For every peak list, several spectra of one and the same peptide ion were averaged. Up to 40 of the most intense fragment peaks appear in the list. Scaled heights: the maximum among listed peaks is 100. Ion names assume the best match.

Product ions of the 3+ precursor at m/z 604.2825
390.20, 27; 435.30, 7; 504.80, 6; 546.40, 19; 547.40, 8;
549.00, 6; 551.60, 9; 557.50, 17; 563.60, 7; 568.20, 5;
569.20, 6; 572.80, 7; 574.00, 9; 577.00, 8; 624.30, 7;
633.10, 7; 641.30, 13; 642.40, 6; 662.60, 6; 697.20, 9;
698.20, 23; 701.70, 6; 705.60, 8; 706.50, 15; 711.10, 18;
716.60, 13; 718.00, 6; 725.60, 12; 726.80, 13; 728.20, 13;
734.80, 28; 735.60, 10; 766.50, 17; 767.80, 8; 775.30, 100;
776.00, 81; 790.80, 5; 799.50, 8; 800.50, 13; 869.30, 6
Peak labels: y4 390.20, y6 +GV 546.40, y7 +C(cam) 706.50, y8 +Y 869.30, y8 2+ 435.30, y10 2+ +PF 557.50, y14 2+ 726.80, y15 2+ +P 775.30, b7 641.30, y15-H2O 2+ 766.50, b8 or y13 2+ 698.20, y6 M+1 547.40, b7 M+1 642.40
Top hit: GGFPGPQGPFYC(cam)GVGTGR - 0.90
Mods: carbamidomethylation on C12 | Formula: C81H115N23O23S | Calculated mass: 1809.8257 Da | Bonds covered: 8 of 17 | Source protein: Glutamine synthetase (gln1, Q09179)

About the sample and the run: The sample was sourced from Schizosaccharomyces pombe. Fragmentation mode: CID. Low-resolution MS/MS; allow 0.5 m/z on fragment masses.